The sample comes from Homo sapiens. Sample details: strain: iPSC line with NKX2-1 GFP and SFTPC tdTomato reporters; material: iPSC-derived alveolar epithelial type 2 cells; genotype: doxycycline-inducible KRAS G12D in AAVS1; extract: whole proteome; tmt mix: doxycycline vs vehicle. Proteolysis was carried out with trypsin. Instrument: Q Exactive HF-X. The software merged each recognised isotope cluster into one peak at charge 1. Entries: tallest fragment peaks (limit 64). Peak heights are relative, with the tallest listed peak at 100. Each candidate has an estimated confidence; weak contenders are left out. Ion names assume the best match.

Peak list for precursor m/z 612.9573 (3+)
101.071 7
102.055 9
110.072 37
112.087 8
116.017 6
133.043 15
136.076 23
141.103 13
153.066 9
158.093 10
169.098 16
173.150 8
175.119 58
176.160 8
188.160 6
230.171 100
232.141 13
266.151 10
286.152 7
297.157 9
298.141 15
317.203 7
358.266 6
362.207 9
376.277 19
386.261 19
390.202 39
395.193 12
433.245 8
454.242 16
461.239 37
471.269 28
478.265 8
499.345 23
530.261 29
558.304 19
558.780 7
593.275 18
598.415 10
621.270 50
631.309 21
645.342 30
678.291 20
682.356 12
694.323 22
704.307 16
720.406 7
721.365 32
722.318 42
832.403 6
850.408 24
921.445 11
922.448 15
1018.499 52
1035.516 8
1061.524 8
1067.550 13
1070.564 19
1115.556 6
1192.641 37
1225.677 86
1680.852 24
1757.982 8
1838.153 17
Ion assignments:
175.119: y1 +R
471.269: y4 +PAQ
558.304: y5 +S
721.365: y6 +Y
850.408: y7 +E
921.445: y8 +A
1018.499: y9 +P
1115.556: y10 +P
390.202: b1 +(+229.16)-C(+57.02)
461.239: b2 +A
621.270: b3 +C(+57.02)
722.318: b4 +T
158.093: y1-NH3
286.152: y2-NH3
454.242: y4-NH3
832.403: y7-H2O
704.307: b4-H2O
362.207: a1
433.245: a2
593.275: a3
694.323: a4
266.151: int(PPA)
297.157: int(PAQ)
298.141: int(PAE)
395.193: int(PPAE)
101.071: immonium Q
102.055: immonium E
112.087: immonium R-NH3
133.043: immonium C(cam)
136.076: immonium Y
230.171: cleaved tag
Candidates, best first: {"(+229.16)-C(+57.02)AC(+57.02)TPPAEYSPAQR": "very strong, 99%"}
Modified residues: a TMT 6/10/11-plex tag on the N-terminus, carbamidomethylation on C1 and carbamidomethylation on C3
Formula: C74[13C]4H122N21[15N]O25S2
Matched intensity: 56%
Bond coverage: 11 of 13
Source protein: Latent-transforming growth factor beta-binding protein 3 (LTBP3, Q9NS15)
Location: 1060-1073
Observed mass: 1835.850 Da